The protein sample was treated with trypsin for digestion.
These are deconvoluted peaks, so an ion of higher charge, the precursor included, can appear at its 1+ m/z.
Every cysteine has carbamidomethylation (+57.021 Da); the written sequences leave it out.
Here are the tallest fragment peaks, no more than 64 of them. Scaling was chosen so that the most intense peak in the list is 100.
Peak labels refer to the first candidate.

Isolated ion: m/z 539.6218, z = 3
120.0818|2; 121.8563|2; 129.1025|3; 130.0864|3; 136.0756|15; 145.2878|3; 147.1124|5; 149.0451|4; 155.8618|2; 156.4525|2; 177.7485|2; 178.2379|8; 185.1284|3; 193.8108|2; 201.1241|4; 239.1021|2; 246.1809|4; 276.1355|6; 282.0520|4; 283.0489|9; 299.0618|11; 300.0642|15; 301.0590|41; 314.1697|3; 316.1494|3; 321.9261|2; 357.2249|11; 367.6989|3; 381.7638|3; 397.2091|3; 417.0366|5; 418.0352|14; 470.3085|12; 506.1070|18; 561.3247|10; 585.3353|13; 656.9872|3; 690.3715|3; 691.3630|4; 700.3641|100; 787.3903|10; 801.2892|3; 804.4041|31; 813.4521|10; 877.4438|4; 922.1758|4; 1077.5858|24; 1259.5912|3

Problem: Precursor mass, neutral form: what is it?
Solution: 1615.844 Da, from (m/z − 1.00728) × 3.

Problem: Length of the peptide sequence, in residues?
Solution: 14 residues.

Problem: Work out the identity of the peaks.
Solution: 129.1025: y1-H2O; 130.0864: y1-NH3; 147.1124: y1; 201.1241: SI internal; 246.1809: y2; 316.1494: SDI internal; 357.2249: b3; 470.3085: b4; 561.3247: y5; 585.3353: b5; 690.3715: y6; 700.3641: b6; 787.3903: y7-NH3; 804.4041: y7; 813.4521: b7

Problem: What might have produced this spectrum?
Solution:
1. RSIIDDLNESDIVK (prob. 99%)

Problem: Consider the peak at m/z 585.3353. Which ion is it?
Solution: At m/z 585.3353: b5, corresponding to the first 5 residues (RSIID), charge 1+.

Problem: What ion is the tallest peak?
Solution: Peak m/z 700.3641 -> b6: the first 6 residues (RSIIDD), charge 1+.